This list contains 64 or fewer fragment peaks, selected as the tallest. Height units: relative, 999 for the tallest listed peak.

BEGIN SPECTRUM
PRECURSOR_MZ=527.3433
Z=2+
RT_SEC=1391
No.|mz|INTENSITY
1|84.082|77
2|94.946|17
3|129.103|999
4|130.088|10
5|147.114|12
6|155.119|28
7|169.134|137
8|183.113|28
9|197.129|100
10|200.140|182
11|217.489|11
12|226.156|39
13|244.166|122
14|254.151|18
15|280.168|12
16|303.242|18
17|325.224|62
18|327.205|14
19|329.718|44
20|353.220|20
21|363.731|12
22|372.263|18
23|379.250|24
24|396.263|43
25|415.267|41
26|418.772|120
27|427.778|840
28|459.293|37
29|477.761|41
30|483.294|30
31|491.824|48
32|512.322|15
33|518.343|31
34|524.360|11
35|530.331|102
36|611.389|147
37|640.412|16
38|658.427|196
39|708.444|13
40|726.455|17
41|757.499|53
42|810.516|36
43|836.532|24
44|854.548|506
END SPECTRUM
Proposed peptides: {"AKPVKASKPK": "very high, 99%"}
Modified residues: none; Elemental formula: C48H88N14O12; Precursor mass error: +1.4 ppm; Share of listed intensity explained: 95%; Protein match: Histone H1.0 (H1-0, P07305); Position in protein: 165-174; Organism: Homo sapiens; Observed mass: 1052.672 Da; Order taken from the database: none
What each peak is: y1 +K at 147.114, y2 +P at 244.166, y3 +K at 372.263, y4 +S at 459.293, y5 +A at 530.331, y6 +K at 658.427, y6++ at 329.718, y7 +V at 757.499, y7++ at 379.250, y8 +P at 854.548, y8++ at 427.778, y9++ +K at 491.824, b2 +AK at 200.140, b4 +PV at 396.263, b5 +K at 524.360, b8 +ASK at 810.516, y1-H2O at 129.103, y1-NH3 at 130.088, y2-H2O at 226.156, y5-H2O at 512.322, y6-H2O at 640.412, y8-H2O at 836.532, y8-H2O++ at 418.772, b2-NH3 at 183.113, b3-NH3 at 280.168, prec-H2O++ at 518.343, int PV-CO at 169.134, int PV at 197.129, int KPV at 325.224, int KASK at 415.267, int PVKAS at 483.294, int PVKASK at 611.389, imm. K-NH3 at 84.082

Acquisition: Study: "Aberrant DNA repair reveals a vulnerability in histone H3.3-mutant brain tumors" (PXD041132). Organism(s): Homo sapiens. The sample: strain: U2OS; material: cells (histone gel bands from total extract). Proteins were subjected to digestion with trypsin. MS2 spectra: HCD, acquired on Q Exactive HF.